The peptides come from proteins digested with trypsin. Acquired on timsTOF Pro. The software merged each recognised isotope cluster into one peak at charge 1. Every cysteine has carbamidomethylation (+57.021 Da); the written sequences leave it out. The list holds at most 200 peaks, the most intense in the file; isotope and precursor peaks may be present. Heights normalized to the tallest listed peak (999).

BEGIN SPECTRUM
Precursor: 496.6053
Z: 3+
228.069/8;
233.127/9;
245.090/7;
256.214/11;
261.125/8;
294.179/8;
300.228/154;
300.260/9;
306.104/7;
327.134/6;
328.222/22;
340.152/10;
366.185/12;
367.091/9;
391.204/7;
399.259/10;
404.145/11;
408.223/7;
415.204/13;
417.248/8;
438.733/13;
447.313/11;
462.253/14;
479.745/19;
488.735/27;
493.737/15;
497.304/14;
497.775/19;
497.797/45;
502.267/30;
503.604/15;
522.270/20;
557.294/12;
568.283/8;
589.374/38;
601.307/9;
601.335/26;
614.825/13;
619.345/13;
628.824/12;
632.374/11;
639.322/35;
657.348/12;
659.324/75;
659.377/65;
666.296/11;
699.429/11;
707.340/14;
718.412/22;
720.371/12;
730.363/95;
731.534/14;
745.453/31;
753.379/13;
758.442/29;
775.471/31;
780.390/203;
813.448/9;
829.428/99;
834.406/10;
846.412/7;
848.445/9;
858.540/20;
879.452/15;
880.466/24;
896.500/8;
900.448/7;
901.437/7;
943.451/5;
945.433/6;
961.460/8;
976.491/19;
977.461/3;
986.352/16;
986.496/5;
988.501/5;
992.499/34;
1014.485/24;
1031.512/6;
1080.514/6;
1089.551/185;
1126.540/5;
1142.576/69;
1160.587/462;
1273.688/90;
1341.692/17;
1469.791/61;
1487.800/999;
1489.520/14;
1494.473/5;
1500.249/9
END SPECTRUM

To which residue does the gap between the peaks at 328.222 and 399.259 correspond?
Peak-to-peak difference 71.037; matches alanine (A), residue mass 71.037.

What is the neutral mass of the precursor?
Take the m/z, subtract 1.00728, multiply what remains by 3, and you get 1486.794 Da.

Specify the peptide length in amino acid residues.
Residue count: 12.

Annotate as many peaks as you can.
408.223 y3 +FNK
522.270 y4 +N
659.324 y5 +H
730.363 y6 +A
829.428 y7 +V
992.499 y8 +Y
1089.551 y9 +P
1160.587 y10 +A
1273.688 y11 +I
328.222 b2 +K[hydroxyisobutyryl]I
399.259 b3 +A
659.377 b5 +PY
758.442 b6 +V
1341.692 b11
391.204 y3-17
628.824 y11-17^2+
300.228 a2
1487.800 prec
233.127 internal PY-28
261.125 internal PY

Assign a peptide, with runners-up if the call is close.
1) K[hydroxyisobutyryl]IAPYVAHNFNK (highly likely, 90%)

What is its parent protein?
Pyruvate carboxylase, mitochondrial (Pc, Q05920), residues 589 to 600 (shared; other genes: 1).